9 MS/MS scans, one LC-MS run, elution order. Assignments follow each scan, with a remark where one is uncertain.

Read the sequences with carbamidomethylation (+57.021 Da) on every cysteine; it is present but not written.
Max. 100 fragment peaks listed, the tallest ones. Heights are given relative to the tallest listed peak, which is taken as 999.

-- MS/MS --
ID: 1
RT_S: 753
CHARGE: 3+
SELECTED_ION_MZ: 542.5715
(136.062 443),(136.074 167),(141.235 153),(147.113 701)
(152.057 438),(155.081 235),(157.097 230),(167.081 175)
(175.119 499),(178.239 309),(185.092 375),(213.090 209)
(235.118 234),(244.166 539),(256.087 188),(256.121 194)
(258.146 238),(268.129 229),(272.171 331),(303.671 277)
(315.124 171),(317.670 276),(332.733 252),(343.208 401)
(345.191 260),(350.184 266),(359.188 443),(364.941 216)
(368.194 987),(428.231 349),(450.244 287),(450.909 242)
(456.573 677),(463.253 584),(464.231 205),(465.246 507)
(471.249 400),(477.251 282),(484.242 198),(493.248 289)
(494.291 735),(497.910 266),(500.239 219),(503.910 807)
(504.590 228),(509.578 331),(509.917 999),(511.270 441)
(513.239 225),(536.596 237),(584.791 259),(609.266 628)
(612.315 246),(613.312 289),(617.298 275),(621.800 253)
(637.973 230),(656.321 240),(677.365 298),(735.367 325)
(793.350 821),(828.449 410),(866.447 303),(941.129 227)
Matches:
#1 SPTKTHT(ph)PSPTS(ph)PK 0.35
#2 SPTKT(ph)HTPSPTS(ph)PK 0.30
#3 S(ph)PTKTHTPSPTS(ph)PK 0.25
Labelled peaks for the first candidate: 147.113 (y1+), 157.097 (a2+), 167.081 (b2-H2O+), 185.092 (b2+), 244.166 (y2+), 258.146 (b5++), 268.129 (b3-H2O+), 317.670 (b6-H2O++), 368.194 (b7-H3PO4++), 509.917 (p-H3PO4+++), 609.266 (y5+), 621.800 (y11-H3PO4++), 793.350 (y7+)

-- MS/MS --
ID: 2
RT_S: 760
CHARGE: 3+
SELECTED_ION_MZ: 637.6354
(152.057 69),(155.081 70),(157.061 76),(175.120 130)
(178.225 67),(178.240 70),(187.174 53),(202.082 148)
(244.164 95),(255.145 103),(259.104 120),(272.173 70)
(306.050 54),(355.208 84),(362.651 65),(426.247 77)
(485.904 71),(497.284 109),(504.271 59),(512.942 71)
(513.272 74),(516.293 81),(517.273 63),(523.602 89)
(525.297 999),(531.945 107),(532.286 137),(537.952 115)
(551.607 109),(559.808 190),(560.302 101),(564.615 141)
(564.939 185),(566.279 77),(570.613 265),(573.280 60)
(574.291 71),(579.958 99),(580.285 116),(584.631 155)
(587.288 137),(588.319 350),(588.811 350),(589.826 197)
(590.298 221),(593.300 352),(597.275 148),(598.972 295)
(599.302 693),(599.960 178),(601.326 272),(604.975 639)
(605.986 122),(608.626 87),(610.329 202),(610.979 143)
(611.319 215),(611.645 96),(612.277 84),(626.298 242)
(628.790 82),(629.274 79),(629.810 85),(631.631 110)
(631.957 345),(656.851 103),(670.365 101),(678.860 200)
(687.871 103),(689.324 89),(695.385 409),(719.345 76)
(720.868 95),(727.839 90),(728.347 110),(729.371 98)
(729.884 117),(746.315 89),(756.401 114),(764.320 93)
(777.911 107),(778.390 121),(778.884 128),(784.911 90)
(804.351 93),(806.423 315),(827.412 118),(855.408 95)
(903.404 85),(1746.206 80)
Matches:
#1 SNGPTHTS(ph)PTRPTPQPR 0.98
Chemical formula: C76H124N27O29P; Theoretical neutral mass: 1909.8796 Da; Error: +2.5 ppm; Explained intensity: 36%; Residues the ladder does not order: P4-S8, P9-T10, P12-T13, P14-Q15
Labelled peaks: 175.120 (y1+), 202.082 (b2+), 255.145 (y2-NH3+), 259.104 (b3+), 272.173 (y2+), 355.208 (internal PTR), 426.247 (y7++), 497.284 (y4+), 516.293 (y9-H2O++), 525.297 (y9++), 551.607 (y14+++), 559.808 (y10-H3PO4++), 570.613 (y15+++), 604.975 (p-H3PO4+++), 608.626 (y16+++), 610.329 (y11-H3PO4++), 631.631 (p-H2O+++), 631.957 (p-NH3+++), 678.860 (y12-H3PO4++), 695.385 (y6+), 777.911 (y14-H3PO4++), 806.423 (y15-H3PO4++), 855.408 (y15++)

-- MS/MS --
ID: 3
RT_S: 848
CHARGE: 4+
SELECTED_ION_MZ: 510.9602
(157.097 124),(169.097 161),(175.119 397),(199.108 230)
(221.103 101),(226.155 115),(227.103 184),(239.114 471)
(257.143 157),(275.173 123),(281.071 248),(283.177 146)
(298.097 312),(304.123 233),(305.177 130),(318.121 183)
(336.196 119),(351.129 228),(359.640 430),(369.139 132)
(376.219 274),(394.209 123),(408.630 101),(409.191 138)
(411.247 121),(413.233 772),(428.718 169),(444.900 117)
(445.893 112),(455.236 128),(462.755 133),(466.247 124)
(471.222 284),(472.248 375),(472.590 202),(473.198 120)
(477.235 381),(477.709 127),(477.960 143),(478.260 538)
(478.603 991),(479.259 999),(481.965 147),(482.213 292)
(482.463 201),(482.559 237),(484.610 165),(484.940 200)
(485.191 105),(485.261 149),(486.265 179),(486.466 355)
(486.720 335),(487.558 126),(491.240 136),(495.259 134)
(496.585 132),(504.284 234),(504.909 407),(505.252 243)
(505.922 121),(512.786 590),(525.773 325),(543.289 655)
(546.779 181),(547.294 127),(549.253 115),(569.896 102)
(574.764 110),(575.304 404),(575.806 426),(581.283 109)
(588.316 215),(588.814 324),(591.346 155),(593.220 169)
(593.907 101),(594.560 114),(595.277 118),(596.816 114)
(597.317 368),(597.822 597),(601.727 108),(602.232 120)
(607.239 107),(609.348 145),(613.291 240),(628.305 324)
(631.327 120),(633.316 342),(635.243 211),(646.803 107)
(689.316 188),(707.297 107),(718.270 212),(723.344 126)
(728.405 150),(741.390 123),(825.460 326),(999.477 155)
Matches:
#1 CHAEHT(ph)PEEEIDHTGAK 0.99
Chemical formula: C80H122N25O34PS; Theoretical neutral mass: 2039.8044 Da; Error: +3.6 ppm; Explained intensity: 20%; Residues the ladder does not order: C1-H2, E4-H5, P7-E8, G15-K17
Labelled peaks: 257.143 (y5++), 275.173 (y3+), 298.097 (b2+), 318.121 (b5++), 351.129 (b3-H2O+), 359.640 (b6-H3PO4++), 369.139 (b3+), 376.219 (y4+), 408.630 (b6++), 409.191 (y11+++), 486.466 (p-H3PO4++++), 486.720 (p-H3PO4++++ isotope), 491.240 (y9-H2O++), 601.727 (b10-H3PO4++), 602.232 (b10-H3PO4++ isotope), 607.239 (a5+), 613.291 (y11++), 628.305 (y6+), 635.243 (b5+), 718.270 (b6-H3PO4+), 723.344 (y13-H3PO4++), 741.390 (y7+), 999.477 (y9+)

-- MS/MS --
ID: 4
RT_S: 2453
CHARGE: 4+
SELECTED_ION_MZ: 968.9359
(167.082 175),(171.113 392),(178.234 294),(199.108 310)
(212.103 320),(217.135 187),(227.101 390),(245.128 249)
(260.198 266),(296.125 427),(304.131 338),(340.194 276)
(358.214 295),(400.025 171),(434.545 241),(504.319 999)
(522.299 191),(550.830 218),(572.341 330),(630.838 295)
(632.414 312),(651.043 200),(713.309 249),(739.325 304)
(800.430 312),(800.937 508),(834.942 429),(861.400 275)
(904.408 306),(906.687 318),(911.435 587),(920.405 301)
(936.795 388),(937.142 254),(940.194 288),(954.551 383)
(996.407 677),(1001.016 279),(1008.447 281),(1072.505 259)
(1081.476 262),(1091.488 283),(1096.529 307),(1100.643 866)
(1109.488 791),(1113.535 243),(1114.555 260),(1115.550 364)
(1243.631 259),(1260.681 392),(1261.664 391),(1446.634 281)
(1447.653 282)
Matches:
#1 TPDGGHSSQEIKSETSSNPS(ph)S(ph)PEICPNKEKPFIK 0.25
#2 TPDGGHSSQEIKSETSS(ph)NPSS(ph)PEICPNKEKPFIK 0.20
#3 TPDGGHSSQEIKSETS(ph)SNPSS(ph)PEICPNKEKPFIK 0.15
#4 TPDGGHSSQEIKS(ph)ETSSNPSS(ph)PEICPNKEKPFIK 0.10
#5 something unlisted 0.30
Labelled peaks for the first candidate: 171.113 (a2+), 199.108 (b2+), 260.198 (y2+), 296.125 (b3-H2O+), 358.214 (internal PFI), 504.319 (y4+), 550.830 (y9++), 630.838 (y10++), 632.414 (y5+), 800.430 (y13++), 800.937 (y13++ isotope), 834.942 (y14-H3PO4++), 996.407 (b10+), 1091.488 (b11-H2O+), 1100.643 (y9+), 1109.488 (b11+), 1243.631 (y10-NH3+), 1260.681 (y10+)

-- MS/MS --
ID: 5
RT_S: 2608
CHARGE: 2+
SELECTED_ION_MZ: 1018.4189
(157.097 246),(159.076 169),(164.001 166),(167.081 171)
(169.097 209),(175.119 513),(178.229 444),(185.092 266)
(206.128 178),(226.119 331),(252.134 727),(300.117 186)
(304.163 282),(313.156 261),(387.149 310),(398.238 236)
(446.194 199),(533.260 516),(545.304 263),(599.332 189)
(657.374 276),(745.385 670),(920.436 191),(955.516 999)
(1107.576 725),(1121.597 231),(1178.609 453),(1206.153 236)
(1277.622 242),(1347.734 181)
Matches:
#1 SPSDSST(ph)AST(ph)PIAEQIER 0.15
#2 SPSDSS(ph)TAST(ph)PIAEQIER 0.15
#3 SPSDS(ph)STAST(ph)PIAEQIER 0.10
#4 SPSDSSTAS(ph)T(ph)PIAEQIER 0.10
#5 something unlisted 0.50
Labelled peaks for the first candidate: 157.097 (a2+), 167.081 (b2-H2O+), 175.119 (y1+), 185.092 (b2+), 300.117 (internal PSD), 304.163 (y2+), 387.149 (b4+), 545.304 (y4+), 745.385 (y6+), 955.516 (y8+)

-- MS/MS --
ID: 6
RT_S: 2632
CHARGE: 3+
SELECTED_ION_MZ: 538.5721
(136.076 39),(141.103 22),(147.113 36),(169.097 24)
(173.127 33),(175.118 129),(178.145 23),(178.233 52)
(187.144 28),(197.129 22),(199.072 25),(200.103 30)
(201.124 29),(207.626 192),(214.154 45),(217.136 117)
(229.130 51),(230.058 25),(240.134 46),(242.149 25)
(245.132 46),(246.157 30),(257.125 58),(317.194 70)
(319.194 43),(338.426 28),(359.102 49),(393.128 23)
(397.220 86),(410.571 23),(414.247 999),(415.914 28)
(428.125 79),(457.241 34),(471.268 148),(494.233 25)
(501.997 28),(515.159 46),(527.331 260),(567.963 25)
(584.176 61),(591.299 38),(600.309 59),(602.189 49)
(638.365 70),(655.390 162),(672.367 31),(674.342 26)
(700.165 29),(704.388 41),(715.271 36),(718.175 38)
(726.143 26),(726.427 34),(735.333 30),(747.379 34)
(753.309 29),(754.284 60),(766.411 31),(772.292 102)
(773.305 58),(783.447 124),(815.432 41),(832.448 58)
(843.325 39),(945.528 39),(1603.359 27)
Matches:
#1 SSS(ph)CESLGAQLPAAR 0.30
#2 SS(ph)SCESLGAQLPAAR 0.25
#3 S(ph)SSCESLGAQLPAAR 0.25
#4 SSSCES(ph)LGAQLPAAR 0.15
Labelled peaks for the first candidate: 141.103 (internal PA-CO), 169.097 (internal PA), 173.127 (internal SL-CO), 175.118 (y1+), 200.103 (internal AQ), 201.124 (internal SL), 207.626 (y4++), 214.154 (internal QL-CO), 229.130 (y2-NH3+), 240.134 (internal PAA), 242.149 (internal QL), 246.157 (y2+), 257.125 (internal GAQ), 317.194 (y3+), 397.220 (y4-NH3+), 414.247 (y4+), 527.331 (y5+), 638.365 (y6-NH3+), 655.390 (y6+), 700.165 (b6-H2O+), 718.175 (b6+), 726.427 (y7+), 783.447 (y8+)

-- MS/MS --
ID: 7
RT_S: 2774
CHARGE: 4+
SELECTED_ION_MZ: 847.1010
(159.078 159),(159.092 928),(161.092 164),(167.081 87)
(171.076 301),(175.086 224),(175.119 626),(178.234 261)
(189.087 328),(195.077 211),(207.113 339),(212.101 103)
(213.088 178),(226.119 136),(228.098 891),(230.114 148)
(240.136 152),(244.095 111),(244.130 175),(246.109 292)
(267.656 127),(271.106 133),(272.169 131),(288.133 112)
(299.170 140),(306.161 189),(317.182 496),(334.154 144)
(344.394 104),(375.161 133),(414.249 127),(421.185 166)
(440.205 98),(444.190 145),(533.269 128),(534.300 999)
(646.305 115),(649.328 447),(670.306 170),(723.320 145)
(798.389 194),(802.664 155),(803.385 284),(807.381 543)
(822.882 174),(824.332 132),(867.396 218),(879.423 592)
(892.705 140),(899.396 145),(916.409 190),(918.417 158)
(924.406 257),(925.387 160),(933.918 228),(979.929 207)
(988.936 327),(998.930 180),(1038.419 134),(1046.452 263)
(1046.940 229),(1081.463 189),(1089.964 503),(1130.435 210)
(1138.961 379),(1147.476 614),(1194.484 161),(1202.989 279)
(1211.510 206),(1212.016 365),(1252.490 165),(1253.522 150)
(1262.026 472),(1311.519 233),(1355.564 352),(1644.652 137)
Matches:
#1 STGVSFWTQDSDENEQERQS(ph)DTEDGSSKR 0.98
Chemical formula: C132H202N41O62P; Theoretical neutral mass: 3384.3652 Da; Error: +2.9 ppm; Explained intensity: 56%; Residues the ladder does not order: S1-T2, V4-D10, S11-D21, T22-E23, G25-K28
Labelled peaks: 159.078 (internal TG), 159.092 (immonium W), 161.092 (a2+), 171.076 (b2-H2O+), 175.119 (y1+), 189.087 (b2+), 212.101 (internal TQ-H2O), 226.119 (internal GVS-H2O), 228.098 (b3-H2O+), 230.114 (internal TQ), 244.095 (internal QD), 244.130 (internal GVS), 246.109 (b3+), 267.656 (y5++), 288.133 (internal WT), 306.161 (internal FW-CO), 334.154 (internal FW), 421.185 (internal SFW), 534.300 (y5+), 649.328 (y6+), 867.396 (y15-H3PO4++), 879.423 (y8+), 924.406 (y16-H3PO4++), 988.936 (y17-H3PO4++), 1046.452 (y18-H3PO4++), 1089.964 (y19-H3PO4++), 1130.435 (y19-NH3++), 1138.961 (y19++), 1147.476 (b20-H3PO4++), 1211.510 (y21-H3PO4++), 1212.016 (y21-H3PO4++ isotope), 1262.026 (y22-H3PO4++)

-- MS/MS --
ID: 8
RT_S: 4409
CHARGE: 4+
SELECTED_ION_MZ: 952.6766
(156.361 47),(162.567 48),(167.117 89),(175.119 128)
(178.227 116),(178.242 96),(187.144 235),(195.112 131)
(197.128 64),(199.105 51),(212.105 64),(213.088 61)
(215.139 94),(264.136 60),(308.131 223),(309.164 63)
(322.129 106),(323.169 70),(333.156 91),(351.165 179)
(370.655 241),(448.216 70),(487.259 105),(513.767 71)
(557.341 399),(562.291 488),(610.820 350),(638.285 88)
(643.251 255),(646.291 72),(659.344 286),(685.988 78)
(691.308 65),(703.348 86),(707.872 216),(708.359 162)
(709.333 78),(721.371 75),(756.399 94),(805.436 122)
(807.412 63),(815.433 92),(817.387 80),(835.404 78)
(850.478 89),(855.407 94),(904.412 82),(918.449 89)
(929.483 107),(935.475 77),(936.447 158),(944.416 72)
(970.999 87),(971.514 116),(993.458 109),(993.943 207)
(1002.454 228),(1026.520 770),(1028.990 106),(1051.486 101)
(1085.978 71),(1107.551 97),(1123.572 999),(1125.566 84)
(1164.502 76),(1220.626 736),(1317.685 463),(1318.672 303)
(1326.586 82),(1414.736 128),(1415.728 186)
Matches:
#1 TLGSQSFNTSDSTMLT(ph)PPSS(ph)PPPPPPPNEEPATLR 0.55
#2 TLGSQSFNTSDSTMLT(ph)PPS(ph)SPPPPPPPNEEPATLR 0.15
#3 something unlisted 0.30
Labelled peaks for the first candidate: 167.117 (internal PP-CO), 175.119 (y1+), 187.144 (a2+), 195.112 (internal PP), 197.128 (b2-H2O+), 212.105 (internal PN), 215.139 (b2+), 487.259 (b5+), 513.767 (y9++), 557.341 (y5+), 562.291 (y10++), 610.820 (y11++), 643.251 (internal PPSS(ph)PP), 659.344 (y12++), 703.348 (b7-H2O+), 707.872 (y13++), 756.399 (y14++), 815.433 (y7+), 817.387 (b8-H2O+), 835.404 (b8+), 918.449 (b9-H2O+), 929.483 (y8+), 936.447 (b9+), 1026.520 (y9+), 1028.990 (y19++), 1123.572 (y10+), 1220.626 (y11+), 1317.685 (y12+), 1326.586 (b13+), 1414.736 (y13+), 1415.728 (y13+ isotope)

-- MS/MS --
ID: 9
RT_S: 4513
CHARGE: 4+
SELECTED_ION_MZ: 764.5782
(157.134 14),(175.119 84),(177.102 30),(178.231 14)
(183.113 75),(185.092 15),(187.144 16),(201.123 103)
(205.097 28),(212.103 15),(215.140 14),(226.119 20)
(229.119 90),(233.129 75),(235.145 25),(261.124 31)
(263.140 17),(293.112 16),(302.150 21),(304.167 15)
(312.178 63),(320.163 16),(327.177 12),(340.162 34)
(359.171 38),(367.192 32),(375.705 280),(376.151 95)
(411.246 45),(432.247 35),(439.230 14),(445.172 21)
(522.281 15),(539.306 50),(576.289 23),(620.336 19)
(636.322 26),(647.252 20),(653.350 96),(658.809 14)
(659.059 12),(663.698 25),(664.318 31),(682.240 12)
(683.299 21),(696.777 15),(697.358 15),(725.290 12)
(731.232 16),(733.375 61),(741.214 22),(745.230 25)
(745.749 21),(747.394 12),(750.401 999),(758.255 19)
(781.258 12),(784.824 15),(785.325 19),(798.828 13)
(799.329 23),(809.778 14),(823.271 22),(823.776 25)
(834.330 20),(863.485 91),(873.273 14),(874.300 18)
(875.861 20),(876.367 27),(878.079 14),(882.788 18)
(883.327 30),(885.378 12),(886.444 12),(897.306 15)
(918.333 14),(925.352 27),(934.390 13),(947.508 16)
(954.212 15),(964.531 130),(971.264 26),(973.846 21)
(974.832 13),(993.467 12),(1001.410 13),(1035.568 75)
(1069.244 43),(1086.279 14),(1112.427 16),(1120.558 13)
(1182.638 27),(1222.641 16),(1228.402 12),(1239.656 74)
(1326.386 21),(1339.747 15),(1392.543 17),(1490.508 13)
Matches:
#1 LDPYDS(ph)S(ph)EDDKEYVGFATLPNQVHR 0.25
#2 LDPY(ph)DSS(ph)EDDKEYVGFATLPNQVHR 0.15
#3 LDPY(ph)DS(ph)SEDDKEYVGFATLPNQVHR 0.15
#4 LDPYDS(ph)SEDDKEY(ph)VGFATLPNQVHR 0.15
#5 something unlisted 0.30
Labelled peaks for the first candidate: 175.119 (y1+), 177.102 (internal GF-CO), 187.144 (internal TL-CO), 201.123 (a2+), 205.097 (internal GF), 212.103 (internal PN), 215.140 (internal TL), 229.119 (b2+), 233.129 (internal PY-CO), 235.145 (internal YV-CO), 261.124 (internal PY), 263.140 (internal YV), 293.112 (internal EY), 304.167 (internal VGF), 312.178 (y2+), 320.163 (internal YVG), 327.177 (y5++), 340.162 (internal PNQ), 367.192 (y6-NH3++), 375.705 (y6++), 376.151 (internal DPY), 411.246 (y3+), 432.247 (y7++), 439.230 (internal PNQV), 522.281 (y4-NH3+), 539.306 (y4+), 576.289 (internal PNQVH), 620.336 (y11++), 636.322 (y5-NH3+), 653.350 (y5+), 733.375 (y6-NH3+), 750.401 (y6+), 863.485 (y7+), 947.508 (y8-NH3+), 964.531 (y8+), 1035.568 (y9+), 1182.638 (y10+), 1222.641 (y11-NH3+), 1239.656 (y11+)

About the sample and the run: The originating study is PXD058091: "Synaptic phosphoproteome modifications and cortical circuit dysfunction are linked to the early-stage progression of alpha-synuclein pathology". Source organism: Mus musculus. Protease for the digest: trypsin. Instrument used: Orbitrap Fusion Lumos. Fragmentation used: HCD.